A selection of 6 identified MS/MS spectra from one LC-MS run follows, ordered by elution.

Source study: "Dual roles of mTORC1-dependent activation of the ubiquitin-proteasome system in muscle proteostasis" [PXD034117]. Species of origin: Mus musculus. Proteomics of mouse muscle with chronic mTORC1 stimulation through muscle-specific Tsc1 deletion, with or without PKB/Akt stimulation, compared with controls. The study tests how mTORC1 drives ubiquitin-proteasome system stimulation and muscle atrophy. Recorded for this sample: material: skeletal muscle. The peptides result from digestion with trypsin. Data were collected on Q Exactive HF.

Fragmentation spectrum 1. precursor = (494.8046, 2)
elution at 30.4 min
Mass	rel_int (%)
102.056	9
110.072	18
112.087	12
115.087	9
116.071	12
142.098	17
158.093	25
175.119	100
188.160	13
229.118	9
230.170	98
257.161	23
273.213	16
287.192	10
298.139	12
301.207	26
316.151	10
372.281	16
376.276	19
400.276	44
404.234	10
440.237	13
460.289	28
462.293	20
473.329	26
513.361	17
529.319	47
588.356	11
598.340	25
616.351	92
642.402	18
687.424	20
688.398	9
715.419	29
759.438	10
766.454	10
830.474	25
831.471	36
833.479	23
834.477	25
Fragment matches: immonium E = 102.056, immonium R-NH3 = 112.087, y1-NH3 = 158.093, y1 = 175.119, internal-VE = 229.118, cleaved tag = 230.170, y2-NH3 = 257.161, a1 = 273.213, internal-VES-H2O = 298.139, b1 = 301.207, internal-VES = 316.151, a2 = 372.281, b2 = 400.276, y4 = 460.289, b3 = 529.319, a4 = 588.356, b4-H2O = 598.340, b4 = 616.351, a5 = 687.424, y6 = 688.398, b5 = 715.419
ID: (tmt)-AVESVVR (99%)
Mass error: +3.1 ppm | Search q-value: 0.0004 | Measured neutral mass: 987.595 Da

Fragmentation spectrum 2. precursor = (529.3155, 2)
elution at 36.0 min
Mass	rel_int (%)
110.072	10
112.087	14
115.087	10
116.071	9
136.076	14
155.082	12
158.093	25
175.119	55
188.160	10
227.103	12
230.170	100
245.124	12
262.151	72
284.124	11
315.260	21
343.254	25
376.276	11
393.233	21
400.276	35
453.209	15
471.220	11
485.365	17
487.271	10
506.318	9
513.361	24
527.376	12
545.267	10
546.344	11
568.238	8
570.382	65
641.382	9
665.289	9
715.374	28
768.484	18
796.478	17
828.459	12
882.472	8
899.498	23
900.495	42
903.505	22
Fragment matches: immonium R-NH3 = 112.087, internal-GP = 155.082, y1-NH3 = 158.093, y1 = 175.119, internal-PE = 227.103, cleaved tag = 230.170, y2-NH3 = 245.124, y2 = 262.151, internal-GPE = 284.124, a1 = 315.260, b1 = 343.254, b2 = 400.276, y4-NH3 = 471.220, a3 = 485.365, b3 = 513.361, y5 = 545.267, b4 = 570.382, y7 = 715.374, a6 = 768.484, b6 = 796.478
ID: (tmt)-LGLGPESR (99%)
Mass error: +3.2 ppm | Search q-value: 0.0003 | Measured neutral mass: 1056.616 Da

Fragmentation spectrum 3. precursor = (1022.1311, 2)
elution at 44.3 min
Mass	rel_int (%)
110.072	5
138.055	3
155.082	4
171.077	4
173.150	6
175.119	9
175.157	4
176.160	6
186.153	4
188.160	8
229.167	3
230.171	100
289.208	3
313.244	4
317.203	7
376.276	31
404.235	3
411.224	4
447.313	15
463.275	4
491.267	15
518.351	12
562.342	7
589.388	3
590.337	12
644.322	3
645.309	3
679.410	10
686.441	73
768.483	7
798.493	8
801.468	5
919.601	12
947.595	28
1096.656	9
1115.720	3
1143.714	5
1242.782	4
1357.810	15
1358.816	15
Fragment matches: cleaved tag = 230.171, a1 = 289.208, b1 = 317.203, y1 = 376.276, b2 = 404.235, internal-PVVD = 411.224, y2 = 447.313, a3 = 463.275, b3 = 491.267, y3 = 518.351, a4 = 562.342, y4 = 589.388, b4 = 590.337, b9++ = 679.410, y5 = 686.441, y11-NH3++ = 768.483, y6 = 801.468, a5 = 919.601, b5 = 947.595, y9 = 1096.656, a7 = 1115.720, b7 = 1143.714, b8 = 1242.782, b9 = 1357.810, b9 M+1 = 1358.816
ID: (tmt)-SSSVK(tmt)PVVDPAAAK(tmt) (99%)
Mass error: +6.5 ppm | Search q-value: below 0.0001 | Measured neutral mass: 2042.248 Da

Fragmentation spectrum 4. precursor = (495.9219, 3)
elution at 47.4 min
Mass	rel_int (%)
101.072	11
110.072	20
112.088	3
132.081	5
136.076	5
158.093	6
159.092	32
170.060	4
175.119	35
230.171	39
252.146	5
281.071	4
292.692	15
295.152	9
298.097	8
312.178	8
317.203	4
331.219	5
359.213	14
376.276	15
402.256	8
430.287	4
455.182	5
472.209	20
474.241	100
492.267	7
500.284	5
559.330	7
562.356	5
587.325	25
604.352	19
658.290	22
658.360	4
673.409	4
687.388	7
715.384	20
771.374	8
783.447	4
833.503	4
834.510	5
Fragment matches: immonium Q = 101.072, immonium H = 110.072, immonium R-NH3 = 112.088, y1-NH3 = 158.093, immonium W = 159.092, y1 = 175.119, cleaved tag = 230.171, y2-NH3 = 295.152, internal-C(cam)H = 298.097, y2 = 312.178, a1 = 331.219, b1 = 359.213, y3-NH3 = 455.182, y3 = 472.209, b2 = 474.241, a3 = 559.330, b3 = 587.325, y4 = 658.290, a4 = 687.388, b4 = 715.384, y5 = 771.374
ID: (tmt)-EDLQLWC(cam)HR (99%)
Mass error: +2.8 ppm | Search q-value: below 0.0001 | Measured neutral mass: 1484.744 Da

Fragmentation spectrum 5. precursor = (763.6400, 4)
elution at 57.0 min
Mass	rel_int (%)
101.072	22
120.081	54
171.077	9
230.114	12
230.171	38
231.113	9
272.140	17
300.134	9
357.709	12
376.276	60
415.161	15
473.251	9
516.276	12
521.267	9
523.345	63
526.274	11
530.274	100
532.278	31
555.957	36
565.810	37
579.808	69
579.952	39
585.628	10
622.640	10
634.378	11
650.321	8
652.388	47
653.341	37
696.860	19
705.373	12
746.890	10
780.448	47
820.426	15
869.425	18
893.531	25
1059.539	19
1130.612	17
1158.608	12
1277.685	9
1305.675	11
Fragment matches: immonium Q = 101.072, immonium F = 120.081, internal-QT = 230.114, cleaved tag = 230.171, b5++ = 357.709, y1 = 376.276, b8++ = 473.251, b9-H2O++ = 521.267, y2 = 523.345, b9++ = 530.274, b10++ = 579.808, y3-H2O = 634.378, y3 = 652.388, b11++ = 653.341, b12++ = 696.860, y4 = 780.448, y5 = 893.531, b9 = 1059.539, a10 = 1130.612, b10 = 1158.608, a11 = 1277.685, b11 = 1305.675
ID: (tmt)-RAGAEGSSNVFSM(ox)FDQTQIQEFK(tmt) (99%)
Mass error: +4.4 ppm | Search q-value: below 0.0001 | Measured neutral mass: 3050.531 Da

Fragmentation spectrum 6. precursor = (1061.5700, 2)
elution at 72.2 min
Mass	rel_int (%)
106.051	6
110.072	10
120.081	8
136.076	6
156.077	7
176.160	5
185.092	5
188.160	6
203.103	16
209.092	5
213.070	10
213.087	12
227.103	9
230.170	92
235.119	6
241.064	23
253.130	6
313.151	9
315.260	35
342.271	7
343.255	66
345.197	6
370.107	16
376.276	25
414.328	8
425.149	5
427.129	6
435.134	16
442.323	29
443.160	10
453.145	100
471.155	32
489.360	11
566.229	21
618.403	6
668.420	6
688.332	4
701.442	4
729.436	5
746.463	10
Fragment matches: immonium Y = 136.076, cleaved tag = 230.170, a1 = 315.260, b1 = 343.255, y1 = 376.276, a2 = 414.328, b2 = 442.323, y2 = 489.360, y3 = 618.403, b4 = 668.420, y4-NH3 = 729.436, y4 = 746.463
ID: (tmt)-IVPEWQDYDQEIK(tmt) picked at isotope +1 (90%)
Measured neutral mass: 2121.125 Da (M+1 peak)